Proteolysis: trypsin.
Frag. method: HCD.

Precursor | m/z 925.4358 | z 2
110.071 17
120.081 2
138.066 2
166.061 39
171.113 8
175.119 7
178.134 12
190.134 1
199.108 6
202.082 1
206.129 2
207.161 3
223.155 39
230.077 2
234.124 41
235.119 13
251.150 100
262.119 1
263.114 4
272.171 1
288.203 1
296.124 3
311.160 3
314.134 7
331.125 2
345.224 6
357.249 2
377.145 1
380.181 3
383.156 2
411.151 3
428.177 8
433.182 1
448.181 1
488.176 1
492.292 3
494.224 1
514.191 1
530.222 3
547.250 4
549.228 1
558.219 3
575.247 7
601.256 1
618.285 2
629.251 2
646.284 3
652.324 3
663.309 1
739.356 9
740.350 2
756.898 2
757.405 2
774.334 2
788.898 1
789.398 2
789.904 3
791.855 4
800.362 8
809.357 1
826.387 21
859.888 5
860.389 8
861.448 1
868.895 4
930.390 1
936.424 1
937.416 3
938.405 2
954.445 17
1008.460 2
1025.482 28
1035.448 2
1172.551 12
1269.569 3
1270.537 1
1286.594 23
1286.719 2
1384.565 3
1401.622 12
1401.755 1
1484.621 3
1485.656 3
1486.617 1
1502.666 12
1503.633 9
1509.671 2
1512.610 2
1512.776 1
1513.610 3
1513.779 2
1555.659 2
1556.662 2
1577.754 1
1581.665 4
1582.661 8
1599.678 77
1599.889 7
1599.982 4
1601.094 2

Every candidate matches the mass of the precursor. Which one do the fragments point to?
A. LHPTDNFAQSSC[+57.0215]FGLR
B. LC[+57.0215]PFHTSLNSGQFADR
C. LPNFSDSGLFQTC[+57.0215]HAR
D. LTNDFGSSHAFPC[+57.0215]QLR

LHPTDNFAQSSC[+57.0215]FGLR, candidate A. b and y ion matches: 16 for A, 3 for B, 3 for C and 3 for D.

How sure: secure, 99%
Fragment matches:
- y_1, 175.119
- y_2, 288.203
- y_3, 345.224
- y_4, 492.292
- y_5, 652.324
- y_6, 739.356
- y_7, 826.387
- y_8, 954.445
- y_9, 1025.482
- y_10, 1172.551
- y_11, 1286.594
- y_12, 1401.622
- y_13, 1502.666
- y_14++, 800.362
- y_15++, 868.895
- b_2, 251.150
- y_7-NH3, 809.357
- y_8-NH3, 937.416
- y_9-NH3, 1008.460
- y_11-NH3, 1269.569
- y_14-NH3++, 791.855
- y_15-H2O++, 859.888
- a_2, 223.155
- internal GL, 171.113
- internal PT, 199.108
- internal DN-CO, 202.082
- internal DN, 230.077
- internal NF-CO, 234.124
- internal HP, 235.119
- internal NF, 262.119
- internal PTD-H2O, 296.124
- internal PTD, 314.134
- internal TDN, 331.125
- internal DNF, 377.145
- internal PTDN, 428.177
- internal DNFA, 448.181
- internal PTDNF, 575.247
- internal PTDNFA, 646.284
- immonium H, 110.071
- immonium F, 120.081
- y_15-H2O++ 13C, 860.389